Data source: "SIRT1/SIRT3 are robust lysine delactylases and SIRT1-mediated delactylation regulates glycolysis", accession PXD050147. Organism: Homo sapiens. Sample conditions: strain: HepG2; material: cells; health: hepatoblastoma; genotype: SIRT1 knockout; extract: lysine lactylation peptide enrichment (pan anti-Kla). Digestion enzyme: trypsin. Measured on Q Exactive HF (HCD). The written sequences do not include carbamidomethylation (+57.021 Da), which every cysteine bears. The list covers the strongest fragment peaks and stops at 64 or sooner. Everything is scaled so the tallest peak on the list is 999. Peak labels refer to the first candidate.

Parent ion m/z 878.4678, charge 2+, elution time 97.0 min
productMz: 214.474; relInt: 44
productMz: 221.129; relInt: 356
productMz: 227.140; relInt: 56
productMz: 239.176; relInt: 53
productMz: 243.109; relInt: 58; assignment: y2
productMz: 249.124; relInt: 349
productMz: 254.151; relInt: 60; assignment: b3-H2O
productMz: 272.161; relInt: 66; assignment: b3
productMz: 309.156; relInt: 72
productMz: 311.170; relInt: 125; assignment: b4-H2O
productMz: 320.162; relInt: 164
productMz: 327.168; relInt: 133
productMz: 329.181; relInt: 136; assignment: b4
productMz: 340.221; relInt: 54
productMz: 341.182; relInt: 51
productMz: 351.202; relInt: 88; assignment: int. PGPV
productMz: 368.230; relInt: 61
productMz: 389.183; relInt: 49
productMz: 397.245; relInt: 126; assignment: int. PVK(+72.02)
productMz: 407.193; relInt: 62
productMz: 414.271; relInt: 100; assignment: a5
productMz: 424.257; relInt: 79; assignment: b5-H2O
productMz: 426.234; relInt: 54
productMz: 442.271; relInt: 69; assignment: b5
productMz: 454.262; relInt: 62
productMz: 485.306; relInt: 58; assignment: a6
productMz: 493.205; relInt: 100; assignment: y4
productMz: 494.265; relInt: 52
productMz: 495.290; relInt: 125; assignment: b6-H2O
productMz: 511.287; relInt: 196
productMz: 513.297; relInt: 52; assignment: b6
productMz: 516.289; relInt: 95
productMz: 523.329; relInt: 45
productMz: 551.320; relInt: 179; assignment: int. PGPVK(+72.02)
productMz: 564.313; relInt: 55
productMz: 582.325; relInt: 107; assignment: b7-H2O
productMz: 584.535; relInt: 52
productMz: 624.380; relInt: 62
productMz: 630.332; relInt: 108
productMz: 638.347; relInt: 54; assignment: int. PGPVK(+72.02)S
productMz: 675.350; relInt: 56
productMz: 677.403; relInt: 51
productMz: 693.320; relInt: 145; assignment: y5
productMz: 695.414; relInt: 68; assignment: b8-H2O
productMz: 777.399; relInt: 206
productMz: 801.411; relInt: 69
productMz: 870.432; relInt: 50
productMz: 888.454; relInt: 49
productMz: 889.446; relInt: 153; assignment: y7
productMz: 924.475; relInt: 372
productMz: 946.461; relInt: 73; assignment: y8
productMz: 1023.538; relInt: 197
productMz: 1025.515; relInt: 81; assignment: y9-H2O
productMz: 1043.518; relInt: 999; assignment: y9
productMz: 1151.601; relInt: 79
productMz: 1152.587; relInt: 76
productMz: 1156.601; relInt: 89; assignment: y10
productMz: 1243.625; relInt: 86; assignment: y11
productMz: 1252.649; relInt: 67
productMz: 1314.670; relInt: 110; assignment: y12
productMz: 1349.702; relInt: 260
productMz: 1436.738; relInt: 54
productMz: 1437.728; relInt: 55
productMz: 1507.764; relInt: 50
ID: TGLGLASLPGPVK(+72.02)SYSH
Conf.: 90%
Modified residues: lactylation on K13 | Calculated monoisotopic mass: 1754.9203 Da | Intensity explained: 46% | Bonds covered: 11 of 16 | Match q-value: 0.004 | Source protein: SURP and G-patch domain-containing protein 1 (SUGP1, Q8IWZ8) | Protein positions: 132-148 | Species: Homo sapiens | Measured neutral mass: 1754.921 Da | Peptide ends: one end was not made by the enzyme